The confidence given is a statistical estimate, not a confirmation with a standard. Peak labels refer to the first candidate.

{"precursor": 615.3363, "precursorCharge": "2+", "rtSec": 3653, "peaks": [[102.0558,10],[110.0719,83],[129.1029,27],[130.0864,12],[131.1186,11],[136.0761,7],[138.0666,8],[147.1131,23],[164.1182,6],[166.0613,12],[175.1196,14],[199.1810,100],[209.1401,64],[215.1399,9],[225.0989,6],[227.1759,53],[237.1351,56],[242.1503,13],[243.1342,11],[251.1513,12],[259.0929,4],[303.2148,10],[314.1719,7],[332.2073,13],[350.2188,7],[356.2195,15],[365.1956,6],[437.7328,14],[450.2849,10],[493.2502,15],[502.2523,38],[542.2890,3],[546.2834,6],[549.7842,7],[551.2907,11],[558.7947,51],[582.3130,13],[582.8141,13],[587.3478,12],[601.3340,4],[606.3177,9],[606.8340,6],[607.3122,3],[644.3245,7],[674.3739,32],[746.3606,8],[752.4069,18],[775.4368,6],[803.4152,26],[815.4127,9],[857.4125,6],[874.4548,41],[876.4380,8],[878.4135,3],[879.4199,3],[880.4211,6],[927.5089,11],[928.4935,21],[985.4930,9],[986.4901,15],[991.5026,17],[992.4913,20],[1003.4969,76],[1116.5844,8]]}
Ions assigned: immonium E (102.0558), immonium H (110.0719), y1-H2O (129.1029), y1-NH3 (130.0864), y1 (147.1131), a2 (199.1810), int. LE-CO (215.1399), int. SH (225.0989), b2 (227.1759), int. LE (243.1342), y2 (303.2148), int. LEA (314.1719), b3 (356.2195), y7++ (437.7328), y3 (450.2849), y8-H2O++ (493.2502), y8++ (502.2523), b9++ (542.2890), y9-H2O++ (549.7842), y9++ (558.7947), y4 (587.3478), y5 (674.3739), y6 (803.4152), y7 (874.4548), y8-H2O (985.4930), y8 (1003.4969), y9 (1116.5844)
Interpretation: LLEAQ[Deamidated]SHFRK (99%)
Mods: deamidation on Q5 | Elemental formula: C55H88N16O16 | Calculated monoisotopic mass: 1228.6564 Da | Precursor mass error: +1.3 ppm | Share of listed intensity explained: 61% | Bonds covered: 9 of 9 | Protein: Spectrin alpha chain, non-erythrocytic 1 (SPTAN1, Q13813) | Residues: 2079-2088 | Order not fixed by the main ion series: none

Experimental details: This sample is of Homo sapiens origin. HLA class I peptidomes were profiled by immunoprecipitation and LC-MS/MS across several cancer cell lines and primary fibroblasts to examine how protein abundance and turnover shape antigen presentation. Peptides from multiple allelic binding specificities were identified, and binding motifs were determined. Sample details: material: cells; extract: HLA class I bound peptides (immunoprecipitation); fraction: SCX fraction 3. The fragmentation method was HCD.